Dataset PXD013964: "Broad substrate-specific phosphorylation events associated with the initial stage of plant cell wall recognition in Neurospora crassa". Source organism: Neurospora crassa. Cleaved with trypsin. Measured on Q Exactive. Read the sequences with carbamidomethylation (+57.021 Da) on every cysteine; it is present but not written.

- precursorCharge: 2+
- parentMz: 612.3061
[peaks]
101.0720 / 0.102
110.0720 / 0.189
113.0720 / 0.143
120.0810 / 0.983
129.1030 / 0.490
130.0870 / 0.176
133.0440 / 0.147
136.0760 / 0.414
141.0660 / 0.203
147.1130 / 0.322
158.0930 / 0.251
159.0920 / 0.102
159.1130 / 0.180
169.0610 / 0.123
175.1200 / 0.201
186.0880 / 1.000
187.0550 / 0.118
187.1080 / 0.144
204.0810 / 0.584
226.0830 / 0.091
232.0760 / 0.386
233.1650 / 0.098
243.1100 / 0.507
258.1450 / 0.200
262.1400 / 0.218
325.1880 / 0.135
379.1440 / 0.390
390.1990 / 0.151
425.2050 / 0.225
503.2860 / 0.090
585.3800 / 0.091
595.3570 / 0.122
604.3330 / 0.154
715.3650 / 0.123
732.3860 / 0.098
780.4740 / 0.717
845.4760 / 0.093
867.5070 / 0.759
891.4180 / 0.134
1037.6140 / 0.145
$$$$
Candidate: CAFIQTLNEK [secure]
Modified residues: only the fixed ones
Calculated monoisotopic mass: 1222.6016 Da
Share of listed intensity explained: 42%
Bond coverage: 7 of 9
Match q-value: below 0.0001
Source protein: Carboxylesterase type B domain-containing protein (NCU04930, V5IPT2)
Protein positions: 657-666
Measured neutral mass: 1222.598 Da
Residues the ladder does not order: C1-A2, N8-E9
Assignments: 101.0720 [imm. Q], 120.0810 [imm. F], 129.1030 [y1-H2O], 130.0870 [y1-NH3], 133.0440 [a1], 147.1130 [y1], 204.0810 [a2], 232.0760 [b2], 258.1450 [y2-H2O], 379.1440 [b3], 390.1990 [y3], 503.2860 [y4], 604.3330 [y5], 715.3650 [y6-NH3], 732.3860 [y6], 845.4760 [y7]